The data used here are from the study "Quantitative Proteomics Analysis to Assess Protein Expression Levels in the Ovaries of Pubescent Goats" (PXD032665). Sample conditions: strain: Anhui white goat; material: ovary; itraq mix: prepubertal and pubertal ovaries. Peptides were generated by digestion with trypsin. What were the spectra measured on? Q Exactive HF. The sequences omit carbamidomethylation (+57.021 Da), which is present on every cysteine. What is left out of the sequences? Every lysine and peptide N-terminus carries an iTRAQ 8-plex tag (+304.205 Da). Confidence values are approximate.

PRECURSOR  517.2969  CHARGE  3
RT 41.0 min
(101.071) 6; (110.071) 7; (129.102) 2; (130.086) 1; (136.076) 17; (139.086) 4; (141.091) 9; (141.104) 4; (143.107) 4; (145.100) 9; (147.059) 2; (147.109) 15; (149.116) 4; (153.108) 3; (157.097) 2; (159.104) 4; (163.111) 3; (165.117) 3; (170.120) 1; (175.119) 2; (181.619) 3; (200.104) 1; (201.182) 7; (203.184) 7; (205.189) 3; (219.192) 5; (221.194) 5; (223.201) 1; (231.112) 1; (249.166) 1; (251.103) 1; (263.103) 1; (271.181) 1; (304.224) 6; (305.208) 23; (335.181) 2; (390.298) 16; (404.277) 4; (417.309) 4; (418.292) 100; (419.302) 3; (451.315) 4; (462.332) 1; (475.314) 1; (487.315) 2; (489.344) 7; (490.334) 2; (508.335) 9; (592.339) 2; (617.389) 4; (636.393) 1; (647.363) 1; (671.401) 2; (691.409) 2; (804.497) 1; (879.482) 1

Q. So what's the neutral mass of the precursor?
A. (m/z − 1.00728) × 3 = 1548.869 Da.

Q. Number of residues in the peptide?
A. The peptide is 8 residues long.

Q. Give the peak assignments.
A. y1 +K 451.315; y2 +G 508.335; y3 +Y 671.401; b1 +L 418.292; b3 +AQ 617.389; b5 +FD 879.482; a1 390.298; internal FD 263.103; imm(Q) 101.071; imm(Y) 136.076; cleaved tag 305.208

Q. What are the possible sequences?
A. LAQFDYGK
Confidence: 0.98

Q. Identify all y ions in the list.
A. y1, y2 and y3.

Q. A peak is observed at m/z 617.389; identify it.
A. The peak at m/z 617.389 belongs to b3, i.e. the first 3 residues (LAQ), charge 1+.